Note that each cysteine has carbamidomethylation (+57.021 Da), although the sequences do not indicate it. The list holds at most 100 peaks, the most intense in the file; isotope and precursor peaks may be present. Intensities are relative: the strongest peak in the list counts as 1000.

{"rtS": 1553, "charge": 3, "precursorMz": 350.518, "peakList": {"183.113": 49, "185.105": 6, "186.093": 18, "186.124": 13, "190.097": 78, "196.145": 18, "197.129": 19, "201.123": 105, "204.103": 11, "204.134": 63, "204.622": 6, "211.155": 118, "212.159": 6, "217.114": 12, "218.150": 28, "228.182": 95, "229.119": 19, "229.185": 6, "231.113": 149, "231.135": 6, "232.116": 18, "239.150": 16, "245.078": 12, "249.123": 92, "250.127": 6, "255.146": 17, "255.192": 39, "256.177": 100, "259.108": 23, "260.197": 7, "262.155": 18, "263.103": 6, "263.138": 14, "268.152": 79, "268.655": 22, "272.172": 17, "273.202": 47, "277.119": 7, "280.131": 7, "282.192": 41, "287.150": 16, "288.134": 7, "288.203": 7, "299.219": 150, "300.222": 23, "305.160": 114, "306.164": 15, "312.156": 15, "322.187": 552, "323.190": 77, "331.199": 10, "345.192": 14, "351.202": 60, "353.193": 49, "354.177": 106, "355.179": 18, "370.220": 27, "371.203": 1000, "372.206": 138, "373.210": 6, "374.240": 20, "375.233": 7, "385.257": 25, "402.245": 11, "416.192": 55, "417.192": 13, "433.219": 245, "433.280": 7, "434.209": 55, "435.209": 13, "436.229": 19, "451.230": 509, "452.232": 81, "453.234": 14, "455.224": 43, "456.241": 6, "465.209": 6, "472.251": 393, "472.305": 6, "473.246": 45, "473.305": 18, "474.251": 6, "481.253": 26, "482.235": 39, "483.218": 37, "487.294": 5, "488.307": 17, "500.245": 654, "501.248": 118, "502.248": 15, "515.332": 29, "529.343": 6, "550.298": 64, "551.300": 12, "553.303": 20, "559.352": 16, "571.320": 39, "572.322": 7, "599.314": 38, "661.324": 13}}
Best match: RVDEVEFR
Confidence in the match: almost certain
PTMs: none; Formula: C45H72N14O15; Monoisotopic mass: 1048.5302 Da; Matched intensity: 74%; Cleavages seen: 5 of 7; Source protein: Uncharacterized protein (LMXM_22_0730, E9AVQ7); Protein positions: 318-325; Taxon: Leishmania mexicana; Observed mass: 1048.532 Da
Fragment assignments:
- 322.19: y2
- 451.23: y3
- 550.30: y4
- 256.18: b2
- 371.20: b3
- 500.25: b4
- 599.31: b5
- 305.16: y2-NH3
- 433.22: y3-H2O
- 217.11: y3-H2O^2
- 661.32: y5-H2O
- 239.15: b2-NH3
- 353.19: b3-H2O
- 354.18: b3-NH3
- 482.24: b4-H2O
- 483.22: b4-NH3
- 228.18: a2
- 472.25: a4
- 571.32: a5
- 201.12: internal EV-CO
- 229.12: internal EV
- 245.08: internal DE
- 249.12: internal EF-CO
- 259.11: internal EF-H2O
- 277.12: internal EF
- 229.19: a2 isotope
- 250.13: internal EF-CO isotope
- 306.16: y2-NH3 isotope
- 323.19: y2 isotope
- 355.18: b3-NH3 isotope
- 372.21: b3 isotope
- 373.21: b3 2nd isotope
- 452.23: y3 isotope
- 453.23: y3 2nd isotope
- 501.25: b4 isotope
- 502.25: b4 2nd isotope
- 551.30: y4 isotope
- 572.32: a5 isotope

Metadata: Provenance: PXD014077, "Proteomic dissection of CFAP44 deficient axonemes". The sample originates from Leishmania mexicana MHOM/GT/2001/U1103. The study asks how loss of the axonemal protein CFAP44 changes the protein composition of the Leishmania mexicana flagellar axoneme. Flagellar skeletons were purified from CFAP44 knockout promastigotes and the parental Cas9 T7 line and compared by label-free quantitative proteomics. Experimental condition: strain: MHOM/GT/2001/U1103 Cas9 T7; material: flagellar skeletons (axonemes) of promastigotes; genotype: parental (Cas9 T7); extract: detergent- and salt-insoluble flagellar skeleton fraction. Digested with trypsin. Acquisition details: instrument Q Exactive, fragmentation HCD.